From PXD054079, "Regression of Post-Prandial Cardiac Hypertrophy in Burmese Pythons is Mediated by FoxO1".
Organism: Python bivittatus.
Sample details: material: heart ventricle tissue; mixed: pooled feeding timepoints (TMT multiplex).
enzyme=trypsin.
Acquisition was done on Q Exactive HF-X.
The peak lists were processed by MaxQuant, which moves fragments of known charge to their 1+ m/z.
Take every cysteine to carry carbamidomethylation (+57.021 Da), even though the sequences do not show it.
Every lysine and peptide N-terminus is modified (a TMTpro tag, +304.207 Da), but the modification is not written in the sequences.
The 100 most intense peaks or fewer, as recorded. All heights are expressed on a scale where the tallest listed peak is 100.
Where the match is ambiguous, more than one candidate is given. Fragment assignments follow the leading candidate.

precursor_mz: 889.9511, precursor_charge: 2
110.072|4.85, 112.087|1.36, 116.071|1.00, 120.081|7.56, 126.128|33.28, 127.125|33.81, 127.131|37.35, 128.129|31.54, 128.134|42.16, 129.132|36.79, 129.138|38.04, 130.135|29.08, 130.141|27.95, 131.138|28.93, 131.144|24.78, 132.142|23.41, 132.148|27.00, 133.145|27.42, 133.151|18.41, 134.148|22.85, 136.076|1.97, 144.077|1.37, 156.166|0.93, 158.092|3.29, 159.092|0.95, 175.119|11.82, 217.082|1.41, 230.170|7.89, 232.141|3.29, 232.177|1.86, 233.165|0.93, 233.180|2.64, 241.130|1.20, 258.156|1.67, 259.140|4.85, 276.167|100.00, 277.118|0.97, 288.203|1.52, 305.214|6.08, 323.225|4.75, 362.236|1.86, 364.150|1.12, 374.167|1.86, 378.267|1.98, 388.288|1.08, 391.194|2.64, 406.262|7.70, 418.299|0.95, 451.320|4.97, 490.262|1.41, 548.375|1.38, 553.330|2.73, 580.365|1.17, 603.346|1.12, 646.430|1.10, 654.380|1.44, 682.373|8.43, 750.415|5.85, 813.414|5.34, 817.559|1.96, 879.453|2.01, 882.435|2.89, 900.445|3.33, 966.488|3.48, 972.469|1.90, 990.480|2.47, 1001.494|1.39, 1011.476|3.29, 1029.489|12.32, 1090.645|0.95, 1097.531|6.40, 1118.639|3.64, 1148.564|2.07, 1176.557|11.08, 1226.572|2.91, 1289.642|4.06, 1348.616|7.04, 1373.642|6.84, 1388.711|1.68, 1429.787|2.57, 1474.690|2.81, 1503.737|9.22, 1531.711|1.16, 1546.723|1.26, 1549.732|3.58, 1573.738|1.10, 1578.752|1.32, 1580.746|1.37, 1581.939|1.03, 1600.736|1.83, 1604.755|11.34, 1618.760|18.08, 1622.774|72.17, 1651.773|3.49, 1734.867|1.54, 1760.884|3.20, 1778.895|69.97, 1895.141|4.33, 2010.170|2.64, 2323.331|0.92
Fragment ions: R-NH3 immonium at 112.087 | F immonium at 120.081 | tag reporter at 126.128 | tag reporter at 127.125 | tag reporter at 127.131 | tag reporter at 128.129 | tag reporter at 128.134 | tag reporter at 129.132 | tag reporter at 129.138 | tag reporter at 130.135 | tag reporter at 130.141 | tag reporter at 131.138 | tag reporter at 131.144 | tag reporter at 132.142 | tag reporter at 132.148 | tag reporter at 133.145 | tag reporter at 133.151 | tag reporter at 134.148 | y1-NH3 at 158.092 | y1 at 175.119 | internal-SE at 217.082 | y2-H2O at 258.156 | y2-NH3 at 259.140 | y2 at 276.167 | internal-FE at 277.118 | whole tag at 305.214 | internal-SEF at 364.150 | y3-NH3 at 374.167 | a1 at 378.267 | y3 at 391.194 | b1 at 406.262 | y4 at 490.262 | b2 at 553.330 | y5 at 603.346 | a3 at 654.380 | b3 at 682.373 | y6 at 750.415 | b4 at 813.414 | y7 at 879.453 | b5-H2O at 882.435 | b5 at 900.445 | y8 at 966.488 | a6 at 1001.494 | b6-H2O at 1011.476 | b6 at 1029.489 | y9 at 1097.531 | a7 at 1148.564 | b7 at 1176.557 | y10 at 1226.572 | b8 at 1289.642 | y11 at 1373.642 | b9 at 1388.711 | b10 at 1503.737 | precursor at 1778.895
Ranked matches:
- TFEMSEFIVDTR [very strong]
Modified residues: only the fixed ones; Precursor error: -0.3 ppm; Cleavages seen: 11 of 11; Protein: Filamin-C (FLNC, A0A9F5IMK9); Location: 2059-2070; Organism: Python bivittatus; Residues the ladder does not order: none